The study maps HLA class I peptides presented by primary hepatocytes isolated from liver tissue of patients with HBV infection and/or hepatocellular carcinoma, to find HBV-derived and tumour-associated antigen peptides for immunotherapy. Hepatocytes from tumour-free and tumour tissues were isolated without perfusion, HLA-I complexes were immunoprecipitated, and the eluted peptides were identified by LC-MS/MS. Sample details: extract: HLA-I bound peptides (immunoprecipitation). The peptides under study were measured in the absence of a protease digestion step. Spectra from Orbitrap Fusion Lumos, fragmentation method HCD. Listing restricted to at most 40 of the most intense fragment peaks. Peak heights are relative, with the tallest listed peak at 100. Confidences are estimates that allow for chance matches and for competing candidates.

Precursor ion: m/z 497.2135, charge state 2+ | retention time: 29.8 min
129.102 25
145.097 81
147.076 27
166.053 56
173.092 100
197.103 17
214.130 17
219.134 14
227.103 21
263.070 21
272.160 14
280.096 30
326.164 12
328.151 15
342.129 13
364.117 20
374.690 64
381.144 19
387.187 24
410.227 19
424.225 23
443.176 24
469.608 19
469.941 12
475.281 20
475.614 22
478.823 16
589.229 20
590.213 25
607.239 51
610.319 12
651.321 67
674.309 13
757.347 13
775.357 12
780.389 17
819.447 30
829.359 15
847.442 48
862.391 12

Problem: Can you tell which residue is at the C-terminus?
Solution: Methionine (M).

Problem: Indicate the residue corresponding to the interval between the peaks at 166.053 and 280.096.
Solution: gap=114.043; residue=asparagine (N); residue mass=114.043

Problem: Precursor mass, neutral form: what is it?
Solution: From (m/z − 1.00728) × 2 we get 992.412 Da.

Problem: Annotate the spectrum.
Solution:
y1 166.053
y2 280.096
y3 381.144
y5 607.239
b2 173.092
b3 272.160
b4 387.187
y2-NH3 263.070
y3-NH3 364.117
y5-H2O 589.229
y5-NH3 590.213
a2 145.097
int(PE) 227.103
int(PET) 328.151
int(DPE) 342.129
int(DPET) 443.176

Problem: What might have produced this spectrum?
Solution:
* TAVDPETNM(+15.99)	secure, 99%